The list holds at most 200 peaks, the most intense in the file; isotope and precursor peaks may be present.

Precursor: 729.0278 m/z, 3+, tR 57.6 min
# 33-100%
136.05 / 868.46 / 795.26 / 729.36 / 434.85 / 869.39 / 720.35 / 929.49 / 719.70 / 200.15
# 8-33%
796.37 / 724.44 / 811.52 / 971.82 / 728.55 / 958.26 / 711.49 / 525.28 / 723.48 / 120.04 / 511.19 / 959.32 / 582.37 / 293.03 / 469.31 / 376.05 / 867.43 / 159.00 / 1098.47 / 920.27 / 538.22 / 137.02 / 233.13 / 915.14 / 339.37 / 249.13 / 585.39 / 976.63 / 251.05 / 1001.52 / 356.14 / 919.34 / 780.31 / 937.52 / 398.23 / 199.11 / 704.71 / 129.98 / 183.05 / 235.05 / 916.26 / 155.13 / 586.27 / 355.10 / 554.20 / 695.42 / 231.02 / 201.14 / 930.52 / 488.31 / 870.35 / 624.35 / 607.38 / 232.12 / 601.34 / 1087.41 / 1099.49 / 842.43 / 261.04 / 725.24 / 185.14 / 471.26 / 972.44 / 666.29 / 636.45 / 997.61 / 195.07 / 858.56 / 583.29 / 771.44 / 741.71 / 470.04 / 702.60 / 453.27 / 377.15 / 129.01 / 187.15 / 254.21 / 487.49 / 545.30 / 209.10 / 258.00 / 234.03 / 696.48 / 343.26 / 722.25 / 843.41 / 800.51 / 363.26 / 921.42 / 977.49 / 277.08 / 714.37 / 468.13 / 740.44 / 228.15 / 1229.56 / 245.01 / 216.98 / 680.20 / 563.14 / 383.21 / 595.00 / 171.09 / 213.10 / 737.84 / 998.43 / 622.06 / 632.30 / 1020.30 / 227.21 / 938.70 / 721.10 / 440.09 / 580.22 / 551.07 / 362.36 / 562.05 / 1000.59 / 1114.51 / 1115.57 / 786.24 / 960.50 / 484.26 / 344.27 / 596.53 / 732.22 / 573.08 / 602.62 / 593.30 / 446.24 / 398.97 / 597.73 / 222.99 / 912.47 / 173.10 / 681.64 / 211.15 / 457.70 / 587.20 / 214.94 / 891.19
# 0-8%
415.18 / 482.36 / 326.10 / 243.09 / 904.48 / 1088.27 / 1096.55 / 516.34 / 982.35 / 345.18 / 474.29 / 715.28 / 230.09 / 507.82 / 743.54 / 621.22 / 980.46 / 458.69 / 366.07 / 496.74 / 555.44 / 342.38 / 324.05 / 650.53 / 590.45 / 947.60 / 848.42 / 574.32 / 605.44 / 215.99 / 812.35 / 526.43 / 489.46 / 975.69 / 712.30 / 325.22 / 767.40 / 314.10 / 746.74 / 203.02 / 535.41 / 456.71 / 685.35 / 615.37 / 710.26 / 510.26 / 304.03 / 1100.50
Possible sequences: {"HIDTAWAYETEPFVGEAIK(+8.01)": "99%"}
Chemical formula: C95[13C]6H145N21[15N]2O31
Theoretical neutral mass: 2184.0619 Da
Explained intensity: 26%
Bond coverage: 14 of 18
Organism: Saccharomyces cerevisiae
Precursor neutral mass: 2184.062 Da
Order taken from the database: H1-I2, T4-A5, E16-I18
Annotation:
120.04,immonium F
136.05,immonium Y
155.13,y(1)
159.00,immonium W
251.05,b(2)
366.07,b(3)
434.85,y(8)++
468.13,y(4)
525.28,y(5)
526.43,y(5) isotope
538.22,b(5)
595.00,b(10)++
624.35,y(6)
724.44,b(6)
725.24,b(6) isotope
771.44,y(7)
795.26,b(7)
796.37,b(7) isotope
868.46,y(8)
869.39,y(8) isotope
958.26,b(8)
997.61,y(9)
998.43,y(9) isotope
1087.41,b(9)
1088.27,b(9) isotope
1098.47,y(10)
1099.49,y(10) isotope

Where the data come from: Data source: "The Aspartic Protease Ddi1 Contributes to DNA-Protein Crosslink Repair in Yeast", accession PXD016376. The origin of the sample is Saccharomyces cerevisiae. The sample: material: chromatin fraction. Proteolysis was carried out with trypsin. Fragmentation: HCD; instrument: Orbitrap Fusion. Fragments were measured at unit resolution, so match them within 0.5 m/z.